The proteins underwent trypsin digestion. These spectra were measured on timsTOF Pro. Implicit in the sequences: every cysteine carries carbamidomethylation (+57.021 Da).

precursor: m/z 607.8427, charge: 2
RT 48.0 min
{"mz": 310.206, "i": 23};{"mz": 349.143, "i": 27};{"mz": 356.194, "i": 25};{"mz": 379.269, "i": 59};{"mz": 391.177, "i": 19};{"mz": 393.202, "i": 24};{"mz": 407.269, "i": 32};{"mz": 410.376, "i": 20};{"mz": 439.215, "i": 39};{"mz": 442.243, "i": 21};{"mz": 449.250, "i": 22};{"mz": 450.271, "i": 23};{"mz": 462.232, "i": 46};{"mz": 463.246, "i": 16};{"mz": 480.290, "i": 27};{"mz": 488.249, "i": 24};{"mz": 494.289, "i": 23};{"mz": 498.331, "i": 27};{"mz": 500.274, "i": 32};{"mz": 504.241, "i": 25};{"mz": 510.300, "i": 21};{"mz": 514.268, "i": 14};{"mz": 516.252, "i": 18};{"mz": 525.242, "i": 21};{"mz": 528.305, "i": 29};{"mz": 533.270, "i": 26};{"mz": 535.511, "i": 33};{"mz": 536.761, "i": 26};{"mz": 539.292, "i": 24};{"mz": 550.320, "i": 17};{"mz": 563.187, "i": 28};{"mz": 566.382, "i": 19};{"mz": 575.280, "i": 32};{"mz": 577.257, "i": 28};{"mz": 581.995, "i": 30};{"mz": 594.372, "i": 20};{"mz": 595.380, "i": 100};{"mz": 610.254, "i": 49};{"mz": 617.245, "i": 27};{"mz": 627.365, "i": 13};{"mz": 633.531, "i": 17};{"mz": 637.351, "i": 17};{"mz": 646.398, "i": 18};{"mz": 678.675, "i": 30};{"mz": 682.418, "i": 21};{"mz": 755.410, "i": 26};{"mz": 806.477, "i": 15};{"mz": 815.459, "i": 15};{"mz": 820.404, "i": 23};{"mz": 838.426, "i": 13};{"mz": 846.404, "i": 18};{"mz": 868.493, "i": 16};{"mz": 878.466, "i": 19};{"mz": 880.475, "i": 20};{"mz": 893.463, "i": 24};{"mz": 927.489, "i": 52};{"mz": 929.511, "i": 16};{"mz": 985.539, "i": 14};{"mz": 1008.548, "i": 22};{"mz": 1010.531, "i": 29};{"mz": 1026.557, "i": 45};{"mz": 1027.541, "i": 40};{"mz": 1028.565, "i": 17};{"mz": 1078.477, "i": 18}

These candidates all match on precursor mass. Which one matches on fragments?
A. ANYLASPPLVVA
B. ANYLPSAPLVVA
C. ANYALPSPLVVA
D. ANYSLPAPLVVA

Candidate A.

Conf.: 0.99
Ion assignments: 462.23 (b4+), 498.33 (y5+), 516.25 (b5-NH3+), 533.27 (b5+), 595.38 (y6+), 682.42 (y7+), 927.49 (b9+), 1008.55 (b10-H2O+), 1026.56 (b10+)